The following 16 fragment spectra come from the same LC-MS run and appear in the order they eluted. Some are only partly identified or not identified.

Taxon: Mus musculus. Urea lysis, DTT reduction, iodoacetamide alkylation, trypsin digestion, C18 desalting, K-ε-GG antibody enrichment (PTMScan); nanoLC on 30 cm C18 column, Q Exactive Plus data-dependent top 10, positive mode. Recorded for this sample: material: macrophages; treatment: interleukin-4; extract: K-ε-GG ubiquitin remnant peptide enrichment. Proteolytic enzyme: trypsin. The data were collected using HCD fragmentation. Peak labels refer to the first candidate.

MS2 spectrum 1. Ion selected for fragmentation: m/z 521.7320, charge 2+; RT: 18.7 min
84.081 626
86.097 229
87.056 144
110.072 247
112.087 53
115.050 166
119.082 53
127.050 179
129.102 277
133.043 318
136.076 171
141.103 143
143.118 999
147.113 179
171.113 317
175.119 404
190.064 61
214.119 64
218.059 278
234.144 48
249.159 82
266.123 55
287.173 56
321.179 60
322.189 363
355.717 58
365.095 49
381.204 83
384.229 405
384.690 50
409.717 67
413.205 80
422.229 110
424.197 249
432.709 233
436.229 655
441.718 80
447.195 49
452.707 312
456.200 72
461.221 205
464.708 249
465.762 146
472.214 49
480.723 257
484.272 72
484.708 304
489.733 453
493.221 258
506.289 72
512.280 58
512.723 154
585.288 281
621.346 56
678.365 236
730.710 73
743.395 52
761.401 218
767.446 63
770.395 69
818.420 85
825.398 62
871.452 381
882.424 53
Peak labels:
175.119	y1 +R
322.189	y2 +F
436.229	y3 +N
678.365	y4 +K[+114.0429]
825.398	y5 +M[+15.9949]
413.205	y5++
882.424	y6 +G
441.718	y6++
218.059	b2 +C[+57.0215]G
365.095	b3 +M[+15.9949]
761.401	y5-CH4SO
381.204	y5-CH4SO++
409.717	y6-CH4SO++
133.043	a1
190.064	a2
489.733	prec-CH4SO++
512.723	prec-H2O++
87.056	imm. N
112.087	imm. R-NH3
Best candidate: C[+57.0215]GM[+15.9949]K[+114.0429]NFR 99%

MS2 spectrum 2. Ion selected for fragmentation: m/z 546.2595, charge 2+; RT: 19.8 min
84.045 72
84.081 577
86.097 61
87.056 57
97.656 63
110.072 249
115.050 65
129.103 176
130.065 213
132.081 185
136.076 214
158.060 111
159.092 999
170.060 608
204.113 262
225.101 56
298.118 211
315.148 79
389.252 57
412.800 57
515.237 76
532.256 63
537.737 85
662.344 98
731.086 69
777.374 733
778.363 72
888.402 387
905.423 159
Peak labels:
389.252	y2 +K[+114.0429]K
662.344	y5 +DTG
777.374	y6 +D
905.423	y7 +Q
315.148	b2 +WQ
129.103	y1-H2O
888.402	y7-NH3
298.118	b2-NH3
537.737	prec-NH3++
84.045	imm. Q-NH3
84.081	imm. K-NH3
159.092	imm. W
Best candidate: WQDDTGK[+114.0429]K 98%

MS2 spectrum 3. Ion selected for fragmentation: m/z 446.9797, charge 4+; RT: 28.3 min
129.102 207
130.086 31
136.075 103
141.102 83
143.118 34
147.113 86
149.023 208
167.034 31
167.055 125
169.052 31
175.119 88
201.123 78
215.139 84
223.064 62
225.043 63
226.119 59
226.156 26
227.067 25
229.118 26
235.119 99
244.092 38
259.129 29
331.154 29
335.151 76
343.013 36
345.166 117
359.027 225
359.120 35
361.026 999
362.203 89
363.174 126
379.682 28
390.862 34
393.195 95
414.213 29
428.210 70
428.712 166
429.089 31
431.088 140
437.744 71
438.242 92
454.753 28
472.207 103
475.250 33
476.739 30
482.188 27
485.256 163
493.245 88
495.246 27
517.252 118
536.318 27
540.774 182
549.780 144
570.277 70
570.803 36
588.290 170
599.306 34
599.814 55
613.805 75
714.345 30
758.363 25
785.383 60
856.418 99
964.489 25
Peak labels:
175.119	y1 +R
335.151	y2 +C[+57.0215]
472.207	y3 +H
714.345	y4 +K[+114.0429]
785.383	y5 +A
393.195	y5++
856.418	y6 +A
428.712	y6++
485.256	y7++ +L
549.780	y8++ +E
599.306	y9++ +V
235.119	b2 +HP
363.174	b3 +Q
517.252	b5 +PG
259.129	b5++
588.290	b6 +A
476.739	y7-NH3++
540.774	y8-H2O++
345.166	b3-H2O
570.277	b6-H2O
226.119	internal-PGA
Best candidate: HPQPGAVELAAK[+114.0429]HC[+57.0215]R 99%

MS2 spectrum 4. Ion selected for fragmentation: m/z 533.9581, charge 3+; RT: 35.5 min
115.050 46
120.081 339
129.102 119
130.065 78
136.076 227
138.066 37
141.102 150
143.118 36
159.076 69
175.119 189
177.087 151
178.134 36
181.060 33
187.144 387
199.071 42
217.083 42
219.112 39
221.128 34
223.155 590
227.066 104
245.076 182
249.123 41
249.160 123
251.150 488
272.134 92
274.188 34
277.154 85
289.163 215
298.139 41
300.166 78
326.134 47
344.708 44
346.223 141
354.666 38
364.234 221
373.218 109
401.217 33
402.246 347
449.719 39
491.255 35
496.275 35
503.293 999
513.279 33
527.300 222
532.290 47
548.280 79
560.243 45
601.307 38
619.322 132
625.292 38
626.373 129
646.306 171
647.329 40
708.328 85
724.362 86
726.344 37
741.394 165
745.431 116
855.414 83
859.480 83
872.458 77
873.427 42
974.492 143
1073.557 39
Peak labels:
175.119	y1 +R
289.163	y2 +N
402.246	y3 +I
503.293	y4 +T
745.431	y5 +K[+114.0429]
373.218	y5++
859.480	y6 +N
974.492	y7 +D
1073.557	y8 +V
251.150	b2 +HI
364.234	b3 +I
527.300	b4 +Y
626.373	b5 +V
741.394	b6 +D
272.134	y2-NH3
346.223	b3-H2O
223.155	a2
249.160	internal-IY-CO
277.154	internal-IY
136.076	imm. Y
Best candidate: HIIYVDNK[+114.0429]TINR 99%

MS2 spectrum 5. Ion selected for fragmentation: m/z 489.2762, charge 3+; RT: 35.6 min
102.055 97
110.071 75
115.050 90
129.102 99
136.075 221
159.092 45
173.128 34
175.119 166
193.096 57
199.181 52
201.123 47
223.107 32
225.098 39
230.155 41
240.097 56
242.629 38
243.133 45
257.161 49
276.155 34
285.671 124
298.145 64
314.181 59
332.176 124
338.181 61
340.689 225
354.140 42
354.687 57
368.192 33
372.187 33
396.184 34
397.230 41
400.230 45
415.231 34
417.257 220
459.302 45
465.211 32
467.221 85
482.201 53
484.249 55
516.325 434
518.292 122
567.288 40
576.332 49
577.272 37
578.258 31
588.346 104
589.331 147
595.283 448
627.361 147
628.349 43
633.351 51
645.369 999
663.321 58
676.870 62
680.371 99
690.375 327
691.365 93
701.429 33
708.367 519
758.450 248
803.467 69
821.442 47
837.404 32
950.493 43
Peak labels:
175.119	y1 +R
417.257	y2 +K[+114.0429]
516.325	y3 +V
645.369	y4 +E
758.450	y5 +L
633.351	y9++
676.870	y10++ +S
201.123	b2 +LS
338.181	b3 +H
467.221	b4 +E
595.283	b5 +Q
298.145	b5++
708.367	b6 +L
354.687	b6++
950.493	b8 +LE
400.230	y2-NH3
627.361	y4-H2O
314.181	y4-H2O++
577.272	b5-H2O
578.258	b5-NH3
173.128	a2
567.288	a5
680.371	a6
225.098	internal-SH
243.133	internal-LE
354.140	internal-SHE
482.201	internal-SHEQ
102.055	imm. E
110.071	imm. H
Best candidate: LSHEQLLEVK[+114.0429]R 99%

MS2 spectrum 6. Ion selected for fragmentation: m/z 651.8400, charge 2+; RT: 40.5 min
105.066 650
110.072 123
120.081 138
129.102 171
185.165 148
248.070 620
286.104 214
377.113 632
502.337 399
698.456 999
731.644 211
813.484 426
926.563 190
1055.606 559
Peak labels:
502.337	y3 +K[+114.0429]LK
698.456	y5 +PV
813.484	y6 +D
926.563	y7 +I
1055.606	y8 +E
248.070	b2 +SC[+57.0215]
377.113	b3 +E
129.102	y1-H2O
Best candidate: SC[+57.0215]EIDPVK[+114.0429]LK 95%

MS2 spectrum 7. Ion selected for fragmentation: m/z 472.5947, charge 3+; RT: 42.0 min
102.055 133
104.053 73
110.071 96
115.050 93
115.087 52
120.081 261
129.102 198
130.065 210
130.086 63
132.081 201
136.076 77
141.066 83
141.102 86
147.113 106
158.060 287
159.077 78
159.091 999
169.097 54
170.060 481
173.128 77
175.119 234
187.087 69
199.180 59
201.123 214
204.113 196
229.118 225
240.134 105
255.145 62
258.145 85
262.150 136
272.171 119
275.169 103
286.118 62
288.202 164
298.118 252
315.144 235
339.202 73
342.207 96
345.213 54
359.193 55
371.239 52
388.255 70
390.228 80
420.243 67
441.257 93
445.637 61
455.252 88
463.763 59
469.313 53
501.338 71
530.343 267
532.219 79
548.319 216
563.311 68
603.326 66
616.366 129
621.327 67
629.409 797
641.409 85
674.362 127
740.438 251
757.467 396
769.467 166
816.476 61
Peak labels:
147.113	y1 +K
275.169	y2 +Q
388.255	y3 +I
501.338	y4 +L
616.366	y5 +D
816.476	y7 +SI
229.118	b2 +VE
129.102	y1-H2O
130.086	y1-NH3
258.145	y2-NH3
201.123	a2
102.055	imm. E
Best candidate: VEEK[+114.0429]SIDLIQK 90%

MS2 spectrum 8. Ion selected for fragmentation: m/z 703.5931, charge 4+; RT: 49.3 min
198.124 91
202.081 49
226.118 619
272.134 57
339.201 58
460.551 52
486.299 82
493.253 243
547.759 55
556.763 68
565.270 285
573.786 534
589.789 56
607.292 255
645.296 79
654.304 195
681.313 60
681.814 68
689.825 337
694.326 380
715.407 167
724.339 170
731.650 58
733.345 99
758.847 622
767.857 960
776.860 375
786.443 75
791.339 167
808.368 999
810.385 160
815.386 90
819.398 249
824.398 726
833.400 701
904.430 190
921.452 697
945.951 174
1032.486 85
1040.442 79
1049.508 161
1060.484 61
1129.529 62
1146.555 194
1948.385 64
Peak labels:
493.253	y4
607.292	y5 +N
694.326	y6 +S
808.368	y7 +N
921.452	y8 +L
1049.508	y9 +Q
1146.555	y10 +P
573.786	y10++
589.789	b9++
654.304	b10++ +E
689.825	b11++ +A
733.345	b12++ +S
776.860	b13++ +S
833.400	b14++ +L
945.951	b16++ +PQ
272.134	y2-NH3
791.339	y7-NH3
904.430	y8-NH3
1032.486	y9-NH3
1129.529	y10-NH3
565.270	y10-NH3++
1060.484	b8-NH3
645.296	b10-H2O++
681.313	b11-NH3++
724.339	b12-H2O++
767.857	b13-H2O++
824.398	b14-H2O++
198.124	internal-PQ-CO
202.081	internal-NS
226.118	internal-PQ
339.201	internal-LPQ
681.814	b11-NH3++ iso1
Best candidate: NEK[+114.0429]HLFHGTEASSLPQLNSNGFNR 99%

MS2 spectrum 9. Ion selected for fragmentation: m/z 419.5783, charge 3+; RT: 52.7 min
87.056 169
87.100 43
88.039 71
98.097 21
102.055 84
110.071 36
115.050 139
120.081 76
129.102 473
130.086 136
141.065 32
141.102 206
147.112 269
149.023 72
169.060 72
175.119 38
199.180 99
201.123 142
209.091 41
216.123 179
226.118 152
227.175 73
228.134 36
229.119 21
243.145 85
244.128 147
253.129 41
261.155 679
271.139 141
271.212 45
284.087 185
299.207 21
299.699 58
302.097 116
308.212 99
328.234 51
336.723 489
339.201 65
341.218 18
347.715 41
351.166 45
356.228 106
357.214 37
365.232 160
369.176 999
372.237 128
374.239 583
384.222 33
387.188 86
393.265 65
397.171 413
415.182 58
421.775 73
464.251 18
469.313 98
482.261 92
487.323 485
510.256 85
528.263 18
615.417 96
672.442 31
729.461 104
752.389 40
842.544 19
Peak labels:
147.112	y1 +K
261.155	y2 +N
374.239	y3 +L
487.323	y4 +I
729.461	y5 +K[+114.0429]
365.232	y5++
842.544	y6 +I
421.775	y6++
302.097	b3 +EGD
415.182	b4 +I
528.263	b5 +I
129.102	y1-H2O
130.086	y1-NH3
243.145	y2-H2O
244.128	y2-NH3
356.228	y3-H2O
357.214	y3-NH3
469.313	y4-H2O
169.060	b2-H2O
284.087	b3-H2O
397.171	b4-H2O
510.256	b5-H2O
752.389	b6-H2O
102.055	a1
387.188	a4
199.180	internal-II-CO
201.123	internal-DI-CO
227.175	internal-II
228.134	internal-LN
229.119	internal-DI
341.218	internal-ILN
87.056	imm. N
88.039	imm. D
Best candidate: EGDIIK[+114.0429]ILNK 99%

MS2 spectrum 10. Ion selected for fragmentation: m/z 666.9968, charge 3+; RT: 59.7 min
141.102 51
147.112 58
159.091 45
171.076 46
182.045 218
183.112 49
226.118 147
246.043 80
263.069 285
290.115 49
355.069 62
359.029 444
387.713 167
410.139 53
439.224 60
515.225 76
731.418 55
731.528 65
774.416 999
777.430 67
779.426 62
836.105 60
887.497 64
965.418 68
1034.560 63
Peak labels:
147.112	y1 +K
774.416	y7
387.713	y7++
887.497	y8 +L
1034.560	y9 +F
263.069	b2 +DM[+15.9949]
410.139	b3 +F
965.418	b7
226.118	internal-PQ
290.115	internal-SAM
515.225	internal-PQSAM
Best candidate: DM[+15.9949]FGQK[+114.0429]QFLPQSAMLK 90%

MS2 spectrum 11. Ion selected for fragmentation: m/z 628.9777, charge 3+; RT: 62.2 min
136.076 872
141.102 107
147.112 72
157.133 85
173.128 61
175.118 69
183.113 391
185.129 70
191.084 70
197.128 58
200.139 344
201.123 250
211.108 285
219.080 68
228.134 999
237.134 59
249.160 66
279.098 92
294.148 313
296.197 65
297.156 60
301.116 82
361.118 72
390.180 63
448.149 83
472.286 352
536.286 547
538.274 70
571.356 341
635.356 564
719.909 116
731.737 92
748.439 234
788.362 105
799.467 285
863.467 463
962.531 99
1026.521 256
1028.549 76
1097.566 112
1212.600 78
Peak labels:
147.112	y1 +K
294.148	y2 +M[+15.9949]
536.286	y3 +K[+114.0429]
635.356	y4 +V
748.439	y5 +I
863.467	y6 +D
1026.521	y7 +Y
1097.566	y8 +A
1212.600	y9 +D
228.134	b2 +LN
788.362	b7
472.286	y3-CH4SO
571.356	y4-CH4SO
799.467	y6-CH4SO
962.531	y7-CH4SO
211.108	b2-NH3
200.139	a2
173.128	internal-LS-CO
183.113	internal-LS-H2O
191.084	internal-SM-CO
201.123	internal-LS
219.080	internal-SM
279.098	internal-YD
301.116	internal-NDA
361.118	internal-MND
390.180	internal-K[+114.0429]M[+15.9949]
448.149	internal-SMND
136.076	imm. Y
Best candidate: LNLSMNDAYDIVK[+114.0429]M[+15.9949]K 99%

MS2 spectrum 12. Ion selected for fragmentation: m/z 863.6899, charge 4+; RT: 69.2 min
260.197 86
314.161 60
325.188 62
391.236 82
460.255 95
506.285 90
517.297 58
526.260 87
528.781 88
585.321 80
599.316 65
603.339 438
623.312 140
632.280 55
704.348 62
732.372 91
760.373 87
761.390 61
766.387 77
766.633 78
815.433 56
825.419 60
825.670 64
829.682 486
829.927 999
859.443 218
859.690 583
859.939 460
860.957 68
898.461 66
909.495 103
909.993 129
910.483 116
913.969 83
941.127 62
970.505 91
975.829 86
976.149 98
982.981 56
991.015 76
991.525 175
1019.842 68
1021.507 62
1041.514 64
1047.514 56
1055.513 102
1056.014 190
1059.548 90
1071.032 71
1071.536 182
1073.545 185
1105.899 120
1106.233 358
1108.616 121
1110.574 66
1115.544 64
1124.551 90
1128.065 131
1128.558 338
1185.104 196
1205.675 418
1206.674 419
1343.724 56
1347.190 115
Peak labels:
260.197	y2 +LK
391.236	y3 +M
506.285	y8++
1108.616	y9 +P
1205.675	y10 +P
603.339	y10++
859.939	y14++
909.495	y15++ +V
991.015	y16++ +Y
1071.032	y17++ +C[+57.0215]
1128.065	y18++ +N
632.280	b6
760.373	b7 +K
599.316	b11++
1055.513	b18++
314.161	b3-H2O
1115.544	b19-NH3++
859.443	prec-NH3++++
325.188	internal-PNI
526.260	internal-PENGK
623.312	internal-PPENGK
859.690	prec-NH3++++ iso1
909.993	y15++ iso1
991.525	y16++ iso1
1056.014	b18++ iso1
1128.558	y18++ iso1
1206.674	y10 iso1
Best candidate: HPPENGKPNILNC[+57.0215]YVTQFHPPHIEIQMLK 90%

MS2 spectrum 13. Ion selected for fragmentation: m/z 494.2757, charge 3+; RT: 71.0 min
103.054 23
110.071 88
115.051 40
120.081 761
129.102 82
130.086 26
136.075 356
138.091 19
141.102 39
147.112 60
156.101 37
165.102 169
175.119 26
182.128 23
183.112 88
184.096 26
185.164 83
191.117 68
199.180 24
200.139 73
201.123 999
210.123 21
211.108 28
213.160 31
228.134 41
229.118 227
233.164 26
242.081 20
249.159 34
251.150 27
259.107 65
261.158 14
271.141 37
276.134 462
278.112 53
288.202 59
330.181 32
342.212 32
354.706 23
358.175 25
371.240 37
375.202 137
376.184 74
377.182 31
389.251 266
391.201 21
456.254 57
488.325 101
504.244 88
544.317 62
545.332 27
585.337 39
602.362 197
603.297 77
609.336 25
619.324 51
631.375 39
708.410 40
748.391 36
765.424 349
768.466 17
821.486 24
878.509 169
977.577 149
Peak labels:
147.112	y1 +K
389.251	y2 +K[+114.0429]
602.362	y4 +NV
765.424	y5 +Y
878.509	y6 +I
977.577	y7 +V
229.118	b2 +DL
376.184	b3 +F
504.244	b4 +Q
129.102	y1-H2O
130.086	y1-NH3
371.240	y2-H2O
585.337	y4-NH3
748.391	y5-NH3
211.108	b2-H2O
358.175	b3-H2O
201.123	a2
185.164	internal-VI-CO
200.139	internal-QV-CO
213.160	internal-VI
228.134	internal-QV
233.164	internal-LF-CO
261.158	internal-LF
276.134	internal-FQ
278.112	internal-YN
342.212	internal-VK[+114.0429]
375.202	internal-FQV
377.182	internal-YNV
456.254	internal-NVK[+114.0429]
120.081	imm. F
136.075	imm. Y
Best candidate: DLFQVIYNVK[+114.0429]K 99%

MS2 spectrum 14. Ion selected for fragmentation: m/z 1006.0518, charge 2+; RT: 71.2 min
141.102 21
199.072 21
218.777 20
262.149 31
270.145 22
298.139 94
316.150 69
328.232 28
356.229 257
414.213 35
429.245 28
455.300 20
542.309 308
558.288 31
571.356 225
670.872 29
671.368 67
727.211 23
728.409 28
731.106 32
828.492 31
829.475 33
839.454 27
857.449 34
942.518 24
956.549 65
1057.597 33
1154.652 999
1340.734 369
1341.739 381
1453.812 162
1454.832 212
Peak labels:
262.149	y2 +SR
571.356	y5 +PLV
828.492	y8 +SAV
956.549	y10 +GA
1057.597	y11 +T
1154.652	y12 +P
1340.734	y13 +W
670.872	y13++
1453.812	y14 +L
316.150	b3 +[+42.0106]-SSV
558.288	b4 +K[+114.0429]
671.368	b5 +L
857.449	b6 +W
199.072	b2-H2O
298.139	b3-H2O
328.232	internal-K[+114.0429]L-CO
356.229	internal-K[+114.0429]L
429.245	internal-SVK[+114.0429]
455.300	internal-VK[+114.0429]L
542.309	internal-K[+114.0429]LW
1341.739	y13 iso1
Best candidate: [+42.0106]-SSVK[+114.0429]LWPTGASAVPLVSR 99%

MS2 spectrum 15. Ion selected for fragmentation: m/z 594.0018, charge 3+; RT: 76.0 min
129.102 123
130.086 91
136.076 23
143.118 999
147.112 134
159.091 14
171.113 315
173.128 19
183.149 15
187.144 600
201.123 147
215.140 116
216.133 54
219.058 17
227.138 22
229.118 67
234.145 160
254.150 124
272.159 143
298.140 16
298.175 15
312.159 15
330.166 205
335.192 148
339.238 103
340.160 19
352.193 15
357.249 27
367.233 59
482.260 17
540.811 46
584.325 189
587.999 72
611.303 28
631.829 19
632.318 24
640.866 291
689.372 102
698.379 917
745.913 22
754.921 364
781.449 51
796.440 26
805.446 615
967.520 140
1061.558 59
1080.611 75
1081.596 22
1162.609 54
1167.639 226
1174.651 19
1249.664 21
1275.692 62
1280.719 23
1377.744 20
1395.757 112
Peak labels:
1080.611	b8
540.811	b8++
1167.639	b9 +S
584.325	b9++
1280.719	b10 +L
640.866	b10++
754.921	b12++ +LD
745.913	b12-H2O++
587.999	prec-H2O+++
Best candidate: K[+114.0429]RTHRSLSSLLDPR 70%; none of these 30%

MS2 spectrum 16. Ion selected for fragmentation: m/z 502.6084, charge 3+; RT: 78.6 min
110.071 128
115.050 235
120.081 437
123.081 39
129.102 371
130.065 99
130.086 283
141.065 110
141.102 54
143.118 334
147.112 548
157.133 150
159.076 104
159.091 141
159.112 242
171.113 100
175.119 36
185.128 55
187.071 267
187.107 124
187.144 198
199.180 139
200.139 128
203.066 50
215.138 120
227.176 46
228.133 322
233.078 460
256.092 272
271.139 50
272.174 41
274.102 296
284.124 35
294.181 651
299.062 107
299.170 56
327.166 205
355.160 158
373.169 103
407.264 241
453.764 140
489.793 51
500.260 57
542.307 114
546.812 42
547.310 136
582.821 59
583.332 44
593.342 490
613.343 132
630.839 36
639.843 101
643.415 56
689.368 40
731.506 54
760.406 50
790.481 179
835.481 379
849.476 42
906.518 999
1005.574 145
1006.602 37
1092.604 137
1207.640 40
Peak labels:
147.112	y1 +K
294.181	y2 +F
407.264	y3 +I
593.342	y4 +W
835.481	y5 +K[+114.0429]
906.518	y6 +A
453.764	y6++
546.812	y8++ +SV
1207.640	y9 +D
639.843	y10++ +A
115.050	b2 +GG
228.133	b3 +I
299.170	b4 +A
129.102	y1-H2O
130.086	y1-NH3
630.839	y10-H2O++
200.139	a3
143.118	internal-GI-CO
157.133	internal-IA-CO
159.076	internal-AD-CO
159.112	internal-SV-CO
171.113	internal-GI
185.128	internal-IA
187.071	internal-AD
187.107	internal-SV
203.066	internal-DS
256.092	internal-ADS-H2O
274.102	internal-ADS
373.169	internal-ADSV
500.260	internal-AK[+114.0429]W
542.307	internal-K[+114.0429]WI
613.343	internal-AK[+114.0429]WI
120.081	imm. F
159.091	imm. W
Best candidate: GGIADSVAK[+114.0429]WIFK 99%